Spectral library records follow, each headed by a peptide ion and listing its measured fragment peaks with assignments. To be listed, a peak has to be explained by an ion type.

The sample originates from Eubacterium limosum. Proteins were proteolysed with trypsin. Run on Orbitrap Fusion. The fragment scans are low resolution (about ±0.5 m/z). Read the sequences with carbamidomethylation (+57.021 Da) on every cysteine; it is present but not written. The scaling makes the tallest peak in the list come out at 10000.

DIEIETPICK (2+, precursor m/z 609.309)
201.08(1333) a2,
229.12(1313) b2,
307.15(465) y2,
358.08(2646) b3,
359.07(542) b3 isotope,
471.15(2656) b4,
472.15(954) b4 isotope,
495.22(2256) y8^2+,
517.25(4849) y4,
518.30(996) y4 isotope,
600.41(10000) precursor-H2O^2+,
618.35(4077) y5,
619.28(1317) y5 isotope,
701.30(3306) b6,
702.20(964) b6 isotope,
747.38(5112) y6,
748.30(1315) y6 isotope,
780.26(291) b7-H2O,
860.42(3350) y7,
861.45(1070) y7 isotope,
911.48(660) b8,
989.39(3430) y8,
990.49(1143) y8 isotope,
1071.43(1824) b9,
1072.48(840) b9 isotope
Assignment confidence: 99%